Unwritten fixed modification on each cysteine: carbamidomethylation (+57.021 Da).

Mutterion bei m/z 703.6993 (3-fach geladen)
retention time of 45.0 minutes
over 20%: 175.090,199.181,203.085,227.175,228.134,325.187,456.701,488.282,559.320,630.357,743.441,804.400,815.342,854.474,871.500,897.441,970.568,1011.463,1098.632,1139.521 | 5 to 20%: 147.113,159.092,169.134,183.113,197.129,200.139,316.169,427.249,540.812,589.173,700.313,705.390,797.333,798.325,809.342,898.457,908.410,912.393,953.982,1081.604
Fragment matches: [(147.11, "y1"), (169.13, "internal PV-CO"), (197.13, "internal PV"), (199.18, "a2"), (200.14, "internal VQ-CO"), (227.18, "b2"), (228.13, "internal VQ"), (325.19, "internal PVQ"), (488.28, "y4"), (559.32, "y5"), (630.36, "y6"), (700.31, "b6"), (705.39, "y13++"), (743.44, "y7"), (797.33, "b7-H2O"), (815.34, "b7"), (854.47, "y8-NH3"), (871.50, "y8"), (912.39, "b8"), (970.57, "y9"), (1011.46, "b9"), (1081.60, "y10-NH3"), (1098.63, "y10"), (1139.52, "b10")]
Rank 1: LLEDNDDPVQVQLAANQVK (0.99)
Modifications: none
Chemical formula: C90H149N25O33
Theoretical neutral mass: 2108.0750 Da
Precursor error: +0.5 ppm
Matched intensity: 75%
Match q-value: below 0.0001
From protein: Beta sliding clamp (dnaN, Q0KFR7)
Protein positions: 211-229
Protein's organism: Cupriavidus necator
Precursor neutral mass: 2108.076 Da
Order not fixed by the main ion series: E3-D6, N16-V18

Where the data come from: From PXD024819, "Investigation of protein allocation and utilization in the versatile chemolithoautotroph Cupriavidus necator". The sample comes from Cupriavidus necator H16. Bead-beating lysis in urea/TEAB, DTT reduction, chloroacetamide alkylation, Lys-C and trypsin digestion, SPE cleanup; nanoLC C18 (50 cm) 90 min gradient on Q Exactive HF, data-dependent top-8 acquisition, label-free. Enzymatic digestion was performed using trypsin. These are HCD spectra acquired on Q Exactive HF.